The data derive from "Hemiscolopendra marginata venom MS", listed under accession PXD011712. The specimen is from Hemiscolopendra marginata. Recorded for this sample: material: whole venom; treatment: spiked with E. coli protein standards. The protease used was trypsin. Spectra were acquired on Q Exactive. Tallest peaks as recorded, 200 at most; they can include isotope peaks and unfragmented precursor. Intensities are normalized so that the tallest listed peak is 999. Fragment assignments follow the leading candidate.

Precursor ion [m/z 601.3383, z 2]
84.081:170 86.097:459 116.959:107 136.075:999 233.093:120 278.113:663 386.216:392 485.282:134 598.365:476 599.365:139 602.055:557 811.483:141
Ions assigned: imm. Y (136.075); b2 (278.113); y5 (598.365); imm. L/I (86.097); y3 (386.216); y7 (811.483); y5 13C (599.365); y4 (485.282)
Putative peptide: YNLNVIVPRN - 99%
Theoretical neutral mass: 1200.6615 Da | Mass error: +0.4 ppm | Backbone bonds with an ion: 5 of 9 | From protein: Venom protein (A0A646QJ12) | Position in protein: 63-72 | Neutral mass: 1200.662 Da | Specificity: one end was not made by the enzyme | Order not shown by the fragments: Y1-N2, N4-V5, P8-N10